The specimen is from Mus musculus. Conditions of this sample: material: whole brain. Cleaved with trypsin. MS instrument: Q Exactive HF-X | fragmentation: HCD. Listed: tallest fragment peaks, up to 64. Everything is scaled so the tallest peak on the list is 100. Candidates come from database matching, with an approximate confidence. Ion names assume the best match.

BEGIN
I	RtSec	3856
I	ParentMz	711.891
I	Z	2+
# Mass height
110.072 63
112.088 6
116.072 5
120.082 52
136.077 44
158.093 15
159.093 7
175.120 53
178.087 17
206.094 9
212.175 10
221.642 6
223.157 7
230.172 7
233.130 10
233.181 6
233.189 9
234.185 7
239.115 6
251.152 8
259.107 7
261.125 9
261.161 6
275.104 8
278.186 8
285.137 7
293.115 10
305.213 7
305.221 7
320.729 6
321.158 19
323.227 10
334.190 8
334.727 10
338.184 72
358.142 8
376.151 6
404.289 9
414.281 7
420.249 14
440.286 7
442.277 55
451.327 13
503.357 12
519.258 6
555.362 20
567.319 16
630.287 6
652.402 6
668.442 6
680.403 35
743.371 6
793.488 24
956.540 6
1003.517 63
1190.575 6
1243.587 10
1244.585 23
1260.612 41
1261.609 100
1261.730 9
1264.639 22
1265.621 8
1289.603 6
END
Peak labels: 112.088 -> Imm-R-NH3, 120.082 -> Imm-F, 136.077 -> Imm-Y, 158.093 -> y1-NH3, 175.120 -> y1, 321.158 -> y2-NH3, 338.184 -> y2, 420.249 -> b1, 567.319 -> b2, 630.287 -> y4, 652.402 -> a3, 680.403 -> b3, 743.371 -> y5, 793.488 -> b4, 956.540 -> b5, 1003.517 -> y7
Sequences that fit:
  [TMTpro]-DFLIYEYR 0.99
Chemical formula: C62[13C]7H100N12[15N]2O18
Theoretical neutral mass: 1421.7516 Da
Explained intensity: 40%
Bond coverage: 7 of 7
Protein: Sodium channel regulatory subunit beta-3 (Scn3b, Q8BHK2)
Protein positions: 71-78
Species: Mus musculus
Neutral mass: 1421.767 Da
Stretches of unproven order: none